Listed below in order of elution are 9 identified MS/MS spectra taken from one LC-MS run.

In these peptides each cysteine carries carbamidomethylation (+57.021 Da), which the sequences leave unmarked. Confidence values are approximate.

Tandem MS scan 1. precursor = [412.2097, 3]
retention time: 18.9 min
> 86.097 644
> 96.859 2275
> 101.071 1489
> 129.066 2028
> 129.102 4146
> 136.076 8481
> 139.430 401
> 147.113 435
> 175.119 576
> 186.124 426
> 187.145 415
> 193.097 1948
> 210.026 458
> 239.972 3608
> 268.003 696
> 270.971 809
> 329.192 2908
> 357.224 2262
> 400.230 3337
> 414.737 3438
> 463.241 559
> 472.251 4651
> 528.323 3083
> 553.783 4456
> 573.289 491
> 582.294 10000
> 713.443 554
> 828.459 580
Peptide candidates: {"AGYDN(+0.98)GKKAPGR": "high, 99%"}
Modified residues: deamidation on N5; Elemental formula: C52H83N17O18; Cleavages seen: 9 of 11; Neutral mass: 1233.607 Da
Fragment matches:
> 86.097 644 = ?
> 96.859 2275 = ?
> 101.071 1489 = a2+
> 129.066 2028 = b2+
> 129.102 4146 = ?
> 136.076 8481 = imm Y
> 139.430 401 = ?
> 147.113 435 = ?
> 175.119 576 = y1+
> 186.124 426 = int. GK
> 187.145 415 = ?
> 193.097 1948 = ?
> 210.026 458 = ?
> 239.972 3608 = ?
> 268.003 696 = ?
> 270.971 809 = ?
> 329.192 2908 = y3+
> 357.224 2262 = y7++
> 400.230 3337 = y4+
> 414.737 3438 = y8++
> 463.241 559 = y9-H2O++
> 472.251 4651 = y9++
> 528.323 3083 = y5+
> 553.783 4456 = y10++
> 573.289 491 = y11-H2O++
> 582.294 10000 = y11++
> 713.443 554 = y7+
> 828.459 580 = ?

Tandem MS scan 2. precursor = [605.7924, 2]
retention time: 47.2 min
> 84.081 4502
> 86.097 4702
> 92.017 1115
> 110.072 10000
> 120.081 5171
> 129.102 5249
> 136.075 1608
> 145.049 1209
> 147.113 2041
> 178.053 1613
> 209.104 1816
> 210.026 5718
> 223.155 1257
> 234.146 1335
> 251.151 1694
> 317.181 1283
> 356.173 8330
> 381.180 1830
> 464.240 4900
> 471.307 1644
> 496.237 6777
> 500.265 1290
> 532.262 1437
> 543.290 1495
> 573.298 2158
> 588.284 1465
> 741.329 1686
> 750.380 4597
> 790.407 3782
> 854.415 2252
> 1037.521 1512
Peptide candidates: {"FAHLCTVM(+15.99)SK via the M+1 peak": "high, 99%"}
Modified residues: oxidation on M8; Elemental formula: C52H84N14O15S2; Cleavages seen: 6 of 9; Neutral mass: 1209.570 Da (M+1 peak)
Fragment matches:
> 84.081 4502 = imm K-NH3
> 86.097 4702 = imm L/I
> 92.017 1115 = ?
> 110.072 10000 = imm H
> 120.081 5171 = imm F
> 129.102 5249 = y1-H2O+
> 136.075 1608 = ?
> 145.049 1209 = ?
> 147.113 2041 = y1+
> 178.053 1613 = ?
> 209.104 1816 = int. AH
> 210.026 5718 = ?
> 223.155 1257 = int. HL-CO
> 234.146 1335 = y2+
> 251.151 1694 = int. HL
> 317.181 1283 = y3-CH4SO+
> 356.173 8330 = b3+
> 381.180 1830 = y3+
> 464.240 4900 = y8-CH4SO++
> 471.307 1644 = ?
> 496.237 6777 = y8++
> 500.265 1290 = ?
> 532.262 1437 = ?
> 543.290 1495 = ?
> 573.298 2158 = ?
> 588.284 1465 = ?
> 741.329 1686 = y6+
> 750.380 4597 = ?
> 790.407 3782 = ?
> 854.415 2252 = y7+
> 1037.521 1512 = ?

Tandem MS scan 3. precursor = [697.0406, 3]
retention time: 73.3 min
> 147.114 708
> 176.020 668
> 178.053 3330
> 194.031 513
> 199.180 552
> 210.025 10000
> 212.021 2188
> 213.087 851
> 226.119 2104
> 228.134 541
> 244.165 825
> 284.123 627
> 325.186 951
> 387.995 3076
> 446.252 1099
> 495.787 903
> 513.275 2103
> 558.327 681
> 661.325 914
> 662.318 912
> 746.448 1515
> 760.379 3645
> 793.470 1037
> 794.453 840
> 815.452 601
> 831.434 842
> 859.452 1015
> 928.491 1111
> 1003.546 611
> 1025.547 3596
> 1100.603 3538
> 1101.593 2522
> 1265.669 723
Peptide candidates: {"KDTTGSAVVQPDAATSIQVAK via the M+2 peak": "fairly high, 90%"}
Modified residues: none; Elemental formula: C88H151N25O33; Cleavages seen: 7 of 20; Neutral mass: 2088.100 Da (M+2 peak)
Fragment matches:
> 147.114 708 = y1+
> 176.020 668 = ?
> 178.053 3330 = ?
> 194.031 513 = ?
> 199.180 552 = ?
> 210.025 10000 = ?
> 212.021 2188 = ?
> 213.087 851 = ?
> 226.119 2104 = b2-H2O+
> 228.134 541 = ?
> 244.165 825 = ?
> 284.123 627 = ?
> 325.186 951 = int. VQP
> 387.995 3076 = ?
> 446.252 1099 = ?
> 495.787 903 = ?
> 513.275 2103 = ?
> 558.327 681 = ?
> 661.325 914 = b7+
> 662.318 912 = ?
> 746.448 1515 = y7+
> 760.379 3645 = b8+
> 793.470 1037 = ?
> 794.453 840 = ?
> 815.452 601 = ?
> 831.434 842 = ?
> 859.452 1015 = b9+
> 928.491 1111 = ?
> 1003.546 611 = y10+
> 1025.547 3596 = ?
> 1100.603 3538 = y11+
> 1101.593 2522 = ?
> 1265.669 723 = ?

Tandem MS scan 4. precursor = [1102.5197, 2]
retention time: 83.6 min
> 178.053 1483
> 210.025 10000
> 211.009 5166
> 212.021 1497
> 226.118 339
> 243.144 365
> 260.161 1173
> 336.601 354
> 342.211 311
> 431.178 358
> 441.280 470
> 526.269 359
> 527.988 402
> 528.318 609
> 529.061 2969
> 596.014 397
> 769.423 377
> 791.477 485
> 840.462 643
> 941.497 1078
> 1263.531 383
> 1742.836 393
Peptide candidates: {"NKVVQAEATGAEDSGGIDSDLQ": "fairly high, 90%"}
Modified residues: none; Elemental formula: C89H146N26O39; Cleavages seen: 8 of 21; Neutral mass: 2203.025 Da; Specificity: one end was not made by the enzyme
Fragment matches:
> 178.053 1483 = ?
> 210.025 10000 = ?
> 211.009 5166 = ?
> 212.021 1497 = ?
> 226.118 339 = b2-NH3+
> 243.144 365 = b2+
> 260.161 1173 = y2+
> 336.601 354 = ?
> 342.211 311 = b3+
> 431.178 358 = ?
> 441.280 470 = b4+
> 526.269 359 = ?
> 527.988 402 = ?
> 528.318 609 = ?
> 529.061 2969 = ?
> 596.014 397 = ?
> 769.423 377 = b7+
> 791.477 485 = ?
> 840.462 643 = b8+
> 941.497 1078 = b9+
> 1263.531 383 = y13+
> 1742.836 393 = b18+

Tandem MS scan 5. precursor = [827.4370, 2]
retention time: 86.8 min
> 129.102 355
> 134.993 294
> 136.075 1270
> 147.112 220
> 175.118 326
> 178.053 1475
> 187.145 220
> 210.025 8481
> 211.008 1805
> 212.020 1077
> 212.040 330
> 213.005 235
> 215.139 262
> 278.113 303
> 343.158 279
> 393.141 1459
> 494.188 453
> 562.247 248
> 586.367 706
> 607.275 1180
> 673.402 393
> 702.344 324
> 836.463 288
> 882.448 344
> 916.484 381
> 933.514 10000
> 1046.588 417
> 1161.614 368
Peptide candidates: {"LTYNDIPYSPSVKR via the M+1 peak": "high, 99%"}
Modified residues: none; Elemental formula: C75H117N19O23; Cleavages seen: 8 of 13; Neutral mass: 1652.859 Da (M+1 peak)
Fragment matches:
> 129.102 355 = ?
> 134.993 294 = ?
> 136.075 1270 = imm Y
> 147.112 220 = ?
> 175.118 326 = y1+
> 178.053 1475 = ?
> 187.145 220 = a2+
> 210.025 8481 = ?
> 211.008 1805 = ?
> 212.020 1077 = ?
> 212.040 330 = ?
> 213.005 235 = ?
> 215.139 262 = b2+
> 278.113 303 = int. YN
> 343.158 279 = int. NDI
> 393.141 1459 = int. YND
> 494.188 453 = int. TYND
> 562.247 248 = ?
> 586.367 706 = y5+
> 607.275 1180 = b5+
> 673.402 393 = y6+
> 702.344 324 = b6-H2O+
> 836.463 288 = y7+
> 882.448 344 = ?
> 916.484 381 = y8-NH3+
> 933.514 10000 = y8+
> 1046.588 417 = y9+
> 1161.614 368 = y10+

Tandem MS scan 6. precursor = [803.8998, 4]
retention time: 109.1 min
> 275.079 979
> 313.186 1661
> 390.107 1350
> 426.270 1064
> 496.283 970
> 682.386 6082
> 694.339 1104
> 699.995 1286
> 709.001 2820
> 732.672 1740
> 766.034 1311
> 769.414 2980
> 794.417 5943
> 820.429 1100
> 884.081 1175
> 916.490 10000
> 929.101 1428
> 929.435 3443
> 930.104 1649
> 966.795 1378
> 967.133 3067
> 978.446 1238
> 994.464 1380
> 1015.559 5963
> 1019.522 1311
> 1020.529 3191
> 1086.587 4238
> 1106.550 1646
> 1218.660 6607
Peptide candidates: {"GAALLHQEGAREVYACCTHAVFSPPAIER via the M+2 peak": "fairly high, 90%"}
Modified residues: only the fixed ones; Elemental formula: C139H216N42O42S2; Cleavages seen: 9 of 28; Neutral mass: 3211.570 Da (M+2 peak)
Fragment matches:
> 275.079 979 = ?
> 313.186 1661 = b4+
> 390.107 1350 = ?
> 426.270 1064 = b5+
> 496.283 970 = ?
> 682.386 6082 = y6+
> 694.339 1104 = ?
> 699.995 1286 = ?
> 709.001 2820 = ?
> 732.672 1740 = b20+++
> 766.034 1311 = ?
> 769.414 2980 = y7+
> 794.417 5943 = ?
> 820.429 1100 = b8+
> 884.081 1175 = ?
> 916.490 10000 = y8+
> 929.101 1428 = y24+++
> 929.435 3443 = y24+++ 13C
> 930.104 1649 = ?
> 966.795 1378 = y25+++
> 967.133 3067 = y25+++ 13C
> 978.446 1238 = ?
> 994.464 1380 = b18++
> 1015.559 5963 = y9+
> 1019.522 1311 = ?
> 1020.529 3191 = ?
> 1086.587 4238 = y10+
> 1106.550 1646 = ?
> 1218.660 6607 = ?

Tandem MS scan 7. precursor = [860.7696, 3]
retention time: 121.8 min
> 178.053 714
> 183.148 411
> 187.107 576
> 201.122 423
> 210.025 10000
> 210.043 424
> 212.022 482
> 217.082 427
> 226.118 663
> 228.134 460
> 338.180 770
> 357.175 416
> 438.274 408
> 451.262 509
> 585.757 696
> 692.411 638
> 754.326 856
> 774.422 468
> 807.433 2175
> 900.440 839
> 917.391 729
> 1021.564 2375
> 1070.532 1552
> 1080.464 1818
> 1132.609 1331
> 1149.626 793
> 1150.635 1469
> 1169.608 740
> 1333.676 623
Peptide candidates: {"AAPQTKPMDSSESVQTLDQLIYR via the M+2 peak": "fairly high, 90%"}
Modified residues: none; Elemental formula: C110H180N30O39S; Cleavages seen: 6 of 22; Neutral mass: 2579.287 Da (M+2 peak)
Fragment matches:
> 178.053 714 = ?
> 183.148 411 = ?
> 187.107 576 = ?
> 201.122 423 = ?
> 210.025 10000 = ?
> 210.043 424 = ?
> 212.022 482 = ?
> 217.082 427 = ?
> 226.118 663 = ?
> 228.134 460 = ?
> 338.180 770 = y2+
> 357.175 416 = int. LDQ
> 438.274 408 = ?
> 451.262 509 = y3+
> 585.757 696 = ?
> 692.411 638 = y5+
> 754.326 856 = ?
> 774.422 468 = ?
> 807.433 2175 = y6+
> 900.440 839 = ?
> 917.391 729 = ?
> 1021.564 2375 = y8+
> 1070.532 1552 = ?
> 1080.464 1818 = ?
> 1132.609 1331 = y9-NH3+
> 1149.626 793 = y9+
> 1150.635 1469 = y9+ 13C
> 1169.608 740 = ?
> 1333.676 623 = ?

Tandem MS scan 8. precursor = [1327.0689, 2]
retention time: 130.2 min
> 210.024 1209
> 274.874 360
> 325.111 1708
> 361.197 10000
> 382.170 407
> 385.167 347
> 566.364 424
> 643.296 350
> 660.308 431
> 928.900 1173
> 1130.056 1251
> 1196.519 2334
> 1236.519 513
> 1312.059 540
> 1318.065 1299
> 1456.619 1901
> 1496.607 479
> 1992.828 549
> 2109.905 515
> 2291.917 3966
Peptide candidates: {"SYSPFVDREDGYSYYYPSDWR via the M+1 peak": "fairly high, 90%"}
Modified residues: none; Elemental formula: C123H158N28O39; Cleavages seen: 5 of 20; Neutral mass: 2652.123 Da (M+1 peak)
Fragment matches:
> 210.024 1209 = ?
> 274.874 360 = ?
> 325.111 1708 = ?
> 361.197 10000 = y2+
> 382.170 407 = ?
> 385.167 347 = ?
> 566.364 424 = ?
> 643.296 350 = ?
> 660.308 431 = y5+
> 928.900 1173 = y14++
> 1130.056 1251 = ?
> 1196.519 2334 = b10+
> 1236.519 513 = y9+
> 1312.059 540 = ?
> 1318.065 1299 = p-NH3++
> 1456.619 1901 = y11+
> 1496.607 479 = ?
> 1992.828 549 = b16+
> 2109.905 515 = ?
> 2291.917 3966 = b19+

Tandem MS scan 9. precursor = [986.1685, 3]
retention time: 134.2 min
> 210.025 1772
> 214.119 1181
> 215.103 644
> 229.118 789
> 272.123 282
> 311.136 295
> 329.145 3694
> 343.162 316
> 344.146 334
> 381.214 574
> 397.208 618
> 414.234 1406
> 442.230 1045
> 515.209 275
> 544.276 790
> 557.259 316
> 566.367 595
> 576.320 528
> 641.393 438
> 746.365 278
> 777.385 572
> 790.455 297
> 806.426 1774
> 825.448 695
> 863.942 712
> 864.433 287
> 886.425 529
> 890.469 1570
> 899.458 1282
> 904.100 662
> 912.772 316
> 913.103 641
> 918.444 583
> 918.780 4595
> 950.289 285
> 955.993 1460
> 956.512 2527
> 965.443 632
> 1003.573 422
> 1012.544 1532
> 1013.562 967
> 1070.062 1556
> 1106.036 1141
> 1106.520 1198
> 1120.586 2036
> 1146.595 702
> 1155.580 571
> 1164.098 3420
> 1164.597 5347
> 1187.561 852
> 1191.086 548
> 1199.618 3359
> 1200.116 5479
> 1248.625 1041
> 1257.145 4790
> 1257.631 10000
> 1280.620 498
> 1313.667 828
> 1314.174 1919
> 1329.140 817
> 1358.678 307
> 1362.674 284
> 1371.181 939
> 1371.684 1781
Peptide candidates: {"GGVDIDASTDILADEALLNDEARQPLSR via the M+2 peak": "fairly high, 90%"}
Modified residues: none; Elemental formula: C123H204N36O48; Cleavages seen: 12 of 27; Neutral mass: 2955.484 Da (M+2 peak)
Fragment matches:
> 210.025 1772 = ?
> 214.119 1181 = b3+
> 215.103 644 = int. VD
> 229.118 789 = int. DI
> 272.123 282 = int. GVD
> 311.136 295 = b4-H2O+
> 329.145 3694 = b4+
> 343.162 316 = int. LND
> 344.146 334 = int. DID
> 381.214 574 = ?
> 397.208 618 = ?
> 414.234 1406 = a5+
> 442.230 1045 = b5+
> 515.209 275 = ?
> 544.276 790 = ?
> 557.259 316 = b6+
> 566.367 595 = ?
> 576.320 528 = ?
> 641.393 438 = ?
> 746.365 278 = ?
> 777.385 572 = ?
> 790.455 297 = ?
> 806.426 1774 = y14++
> 825.448 695 = ?
> 863.942 712 = y15++
> 864.433 287 = ?
> 886.425 529 = ?
> 890.469 1570 = ?
> 899.458 1282 = y16++
> 904.100 662 = ?
> 912.772 316 = ?
> 913.103 641 = ?
> 918.444 583 = ?
> 918.780 4595 = ?
> 950.289 285 = ?
> 955.993 1460 = y17++
> 956.512 2527 = ?
> 965.443 632 = ?
> 1003.573 422 = ?
> 1012.544 1532 = y18++
> 1013.562 967 = ?
> 1070.062 1556 = y19++
> 1106.036 1141 = ?
> 1106.520 1198 = ?
> 1120.586 2036 = y20++
> 1146.595 702 = ?
> 1155.580 571 = y21-NH3++
> 1164.098 3420 = y21++
> 1164.597 5347 = y21++ 13C
> 1187.561 852 = ?
> 1191.086 548 = ?
> 1199.618 3359 = y22++
> 1200.116 5479 = y22++ 13C
> 1248.625 1041 = y23-NH3++
> 1257.145 4790 = y23++
> 1257.631 10000 = ?
> 1280.620 498 = ?
> 1313.667 828 = y24++
> 1314.174 1919 = y24++ 13C
> 1329.140 817 = ?
> 1358.678 307 = ?
> 1362.674 284 = y25-NH3++
> 1371.181 939 = y25++
> 1371.684 1781 = y25++ 13C

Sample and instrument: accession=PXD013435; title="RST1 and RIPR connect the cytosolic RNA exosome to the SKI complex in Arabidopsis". The biological material was derived from Arabidopsis thaliana. Sample conditions: strain: Col-0; material: flower buds. Proteins were cut into peptides with trypsin. The measurements were made on Q Exactive.